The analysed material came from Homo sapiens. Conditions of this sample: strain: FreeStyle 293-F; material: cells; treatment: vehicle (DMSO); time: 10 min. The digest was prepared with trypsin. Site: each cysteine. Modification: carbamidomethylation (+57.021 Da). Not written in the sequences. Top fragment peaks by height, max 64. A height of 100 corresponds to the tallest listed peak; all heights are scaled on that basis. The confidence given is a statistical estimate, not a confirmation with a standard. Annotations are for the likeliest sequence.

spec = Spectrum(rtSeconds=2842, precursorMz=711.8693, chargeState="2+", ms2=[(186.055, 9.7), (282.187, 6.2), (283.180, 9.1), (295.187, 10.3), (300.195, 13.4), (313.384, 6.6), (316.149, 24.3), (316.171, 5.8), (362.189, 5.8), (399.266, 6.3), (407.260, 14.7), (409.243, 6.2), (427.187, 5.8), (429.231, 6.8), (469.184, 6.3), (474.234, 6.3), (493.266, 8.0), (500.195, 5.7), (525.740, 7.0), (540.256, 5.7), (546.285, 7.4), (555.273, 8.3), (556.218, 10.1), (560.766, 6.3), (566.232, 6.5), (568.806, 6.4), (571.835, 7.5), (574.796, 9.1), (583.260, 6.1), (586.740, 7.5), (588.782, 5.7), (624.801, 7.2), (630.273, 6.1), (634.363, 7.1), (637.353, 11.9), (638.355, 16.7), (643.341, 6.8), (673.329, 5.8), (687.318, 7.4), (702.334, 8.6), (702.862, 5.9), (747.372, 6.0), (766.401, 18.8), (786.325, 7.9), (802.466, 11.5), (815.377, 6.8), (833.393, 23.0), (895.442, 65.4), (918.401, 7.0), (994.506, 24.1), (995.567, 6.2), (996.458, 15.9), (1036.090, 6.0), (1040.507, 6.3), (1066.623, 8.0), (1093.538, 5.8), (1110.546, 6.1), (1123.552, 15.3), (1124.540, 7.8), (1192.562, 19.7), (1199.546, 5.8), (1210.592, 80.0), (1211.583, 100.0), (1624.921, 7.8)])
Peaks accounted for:
300.195  b3
316.149  int. VSE
407.260  y3
429.231  b4
637.353  y5
702.862  prec-H2O++
766.401  y6
895.442  y7
994.506  y8
1123.552  y9
1192.562  y10-H2O
1210.592  y10
Assignment: LVSEVEETEIFK (confident, 99%)
Mods: none
Elemental formula: C64H103N13O23
Calculated mass: 1421.7290 Da
Intensity explained: 38%
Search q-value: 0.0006
Protein match: Exportin-1 (XPO1, O14980)
Peptide ends: one end was not made by the enzyme
Order not shown by the fragments: L1-V2, T8-E9, I10-K12